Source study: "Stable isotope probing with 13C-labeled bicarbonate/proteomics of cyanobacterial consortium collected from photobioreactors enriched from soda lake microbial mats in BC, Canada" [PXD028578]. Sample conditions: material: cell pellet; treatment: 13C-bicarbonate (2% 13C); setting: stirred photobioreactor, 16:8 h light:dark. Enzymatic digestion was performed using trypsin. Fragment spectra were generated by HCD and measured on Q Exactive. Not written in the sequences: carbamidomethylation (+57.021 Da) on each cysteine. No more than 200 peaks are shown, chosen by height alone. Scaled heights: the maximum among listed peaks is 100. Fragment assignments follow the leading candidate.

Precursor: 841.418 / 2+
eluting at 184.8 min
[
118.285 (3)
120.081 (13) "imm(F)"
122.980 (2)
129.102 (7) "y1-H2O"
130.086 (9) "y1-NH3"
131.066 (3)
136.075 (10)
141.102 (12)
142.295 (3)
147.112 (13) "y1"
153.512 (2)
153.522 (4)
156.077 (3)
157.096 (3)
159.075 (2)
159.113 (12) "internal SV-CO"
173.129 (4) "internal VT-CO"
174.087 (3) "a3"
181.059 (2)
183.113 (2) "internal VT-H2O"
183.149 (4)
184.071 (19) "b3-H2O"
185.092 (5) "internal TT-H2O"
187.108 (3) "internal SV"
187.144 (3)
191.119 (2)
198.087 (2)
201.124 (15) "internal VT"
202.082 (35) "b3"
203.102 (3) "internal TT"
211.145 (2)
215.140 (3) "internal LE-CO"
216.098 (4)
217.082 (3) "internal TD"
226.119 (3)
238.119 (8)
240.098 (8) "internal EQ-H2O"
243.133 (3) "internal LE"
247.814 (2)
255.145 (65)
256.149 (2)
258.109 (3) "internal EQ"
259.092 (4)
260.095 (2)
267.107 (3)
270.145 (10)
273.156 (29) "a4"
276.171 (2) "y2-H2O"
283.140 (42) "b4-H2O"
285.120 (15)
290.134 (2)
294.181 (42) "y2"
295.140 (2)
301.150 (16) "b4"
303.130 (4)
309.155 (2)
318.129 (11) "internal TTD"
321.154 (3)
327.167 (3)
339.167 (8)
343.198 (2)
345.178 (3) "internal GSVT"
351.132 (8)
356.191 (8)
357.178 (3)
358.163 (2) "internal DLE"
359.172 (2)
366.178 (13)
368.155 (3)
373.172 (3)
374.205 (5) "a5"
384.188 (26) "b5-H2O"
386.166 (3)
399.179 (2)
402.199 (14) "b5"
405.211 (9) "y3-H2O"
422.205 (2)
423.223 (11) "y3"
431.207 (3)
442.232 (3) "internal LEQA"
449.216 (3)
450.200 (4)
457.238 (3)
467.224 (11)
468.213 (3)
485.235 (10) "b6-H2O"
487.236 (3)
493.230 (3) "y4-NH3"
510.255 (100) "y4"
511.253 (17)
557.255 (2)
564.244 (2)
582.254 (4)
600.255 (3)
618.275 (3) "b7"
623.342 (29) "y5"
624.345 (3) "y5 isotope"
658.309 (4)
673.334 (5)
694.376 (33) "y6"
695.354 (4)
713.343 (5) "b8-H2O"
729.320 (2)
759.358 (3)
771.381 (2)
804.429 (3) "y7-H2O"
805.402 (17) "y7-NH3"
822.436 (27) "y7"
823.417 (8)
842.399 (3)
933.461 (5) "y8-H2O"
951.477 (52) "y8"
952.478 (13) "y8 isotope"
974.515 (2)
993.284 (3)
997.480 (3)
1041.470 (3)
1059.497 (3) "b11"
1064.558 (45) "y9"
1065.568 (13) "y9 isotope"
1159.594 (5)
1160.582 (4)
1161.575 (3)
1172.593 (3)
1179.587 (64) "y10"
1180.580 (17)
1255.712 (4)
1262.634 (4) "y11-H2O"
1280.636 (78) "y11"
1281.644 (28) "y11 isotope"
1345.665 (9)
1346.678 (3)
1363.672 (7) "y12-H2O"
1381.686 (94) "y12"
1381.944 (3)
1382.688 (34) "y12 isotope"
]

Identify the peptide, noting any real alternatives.
GGSVTTDLEQAISEFK
P(correct): 99%